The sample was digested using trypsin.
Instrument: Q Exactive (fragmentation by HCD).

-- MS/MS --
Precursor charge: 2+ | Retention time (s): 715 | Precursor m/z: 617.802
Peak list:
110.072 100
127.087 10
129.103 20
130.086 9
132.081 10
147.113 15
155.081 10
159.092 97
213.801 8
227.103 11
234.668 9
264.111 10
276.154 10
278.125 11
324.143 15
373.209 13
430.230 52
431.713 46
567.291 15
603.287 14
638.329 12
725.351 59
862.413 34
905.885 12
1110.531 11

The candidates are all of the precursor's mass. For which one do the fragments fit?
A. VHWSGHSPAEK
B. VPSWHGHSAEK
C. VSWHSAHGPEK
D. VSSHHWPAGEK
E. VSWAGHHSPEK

C, that is, VSWHSAHGPEK. Matched b and y ions by option: 3 for A, 2 for B, 9 for C, 2 for D and 5 for E.

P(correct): 99%
Matched peaks:
- y1, 147.113
- y2, 276.154
- y3, 373.209
- y4, 430.230
- y5, 567.291
- y6, 638.329
- y7, 725.351
- y8, 862.413
- y8(2+), 431.713
- y1-18, 129.103
- y1-17, 130.086
- int(GP-28), 127.087
- int(GP), 155.081
- int(PE), 227.103
- int(WH), 324.143
- H immonium, 110.072
- W immonium, 159.092